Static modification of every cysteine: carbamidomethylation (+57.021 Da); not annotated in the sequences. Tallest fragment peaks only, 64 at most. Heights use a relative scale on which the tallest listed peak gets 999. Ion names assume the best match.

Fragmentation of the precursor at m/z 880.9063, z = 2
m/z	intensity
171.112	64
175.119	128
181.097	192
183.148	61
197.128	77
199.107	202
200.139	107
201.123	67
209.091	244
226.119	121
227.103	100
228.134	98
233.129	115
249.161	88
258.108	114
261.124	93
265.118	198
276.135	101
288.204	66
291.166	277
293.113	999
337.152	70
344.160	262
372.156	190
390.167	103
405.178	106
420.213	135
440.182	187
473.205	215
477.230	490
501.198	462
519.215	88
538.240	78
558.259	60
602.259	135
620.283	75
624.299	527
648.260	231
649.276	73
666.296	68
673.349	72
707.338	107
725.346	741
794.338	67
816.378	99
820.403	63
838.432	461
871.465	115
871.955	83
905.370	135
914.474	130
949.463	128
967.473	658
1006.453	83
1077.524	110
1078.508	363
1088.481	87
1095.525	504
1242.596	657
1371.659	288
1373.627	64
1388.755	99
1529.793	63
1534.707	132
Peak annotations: 199.107 -> a2; 209.091 -> b2-H2O; 227.103 -> b2; 233.129 -> PY-CO internal; 258.108 -> QE internal; 261.124 -> PY internal; 265.118 -> YE-CO internal; 276.135 -> FQ internal; 291.166 -> y3; 293.113 -> YE internal; 372.156 -> b3-H2O; 390.167 -> b3; 405.178 -> EFQ internal; 420.213 -> y4; 440.182 -> YEF internal; 477.230 -> y5; 501.198 -> b4-H2O; 519.215 -> b4; 624.299 -> y6; 648.260 -> b5-H2O; 707.338 -> y7-H2O; 725.346 -> y7; 794.338 -> b6; 816.378 -> y14++; 838.432 -> y8; 905.370 -> b7-H2O; 949.463 -> y9-H2O; 967.473 -> y9; 1077.524 -> y10-H2O; 1078.508 -> y10-NH3; 1095.525 -> y10; 1242.596 -> y11; 1534.707 -> y13
ID: EPYEFQELTFGEGSK (prob. 0.99)
Mods: none; Matched intensity: 74%; Protein: ATP phosphoribosyltransferase regulatory subunit (hisZ, O67223); Location: 45-59; Species: Aquifex aeolicus; Precursor neutral mass: 1759.798 Da; Termini: one end was not made by the enzyme

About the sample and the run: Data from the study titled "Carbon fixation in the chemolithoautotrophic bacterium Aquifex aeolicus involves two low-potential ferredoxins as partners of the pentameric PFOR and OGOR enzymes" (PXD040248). Sampled organism(s): Aquifex aeolicus. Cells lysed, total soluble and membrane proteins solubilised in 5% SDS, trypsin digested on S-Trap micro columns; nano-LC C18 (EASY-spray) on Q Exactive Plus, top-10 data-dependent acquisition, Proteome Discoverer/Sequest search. Sample details: strain: VF5; material: cells; medium: SME mineral medium with thiosulfate under H2/CO2; time: late exponential phase; extract: total protein extract (5% SDS), S-Trap digestion. The sample was digested using trypsin. MS2 fragmentation method: HCD.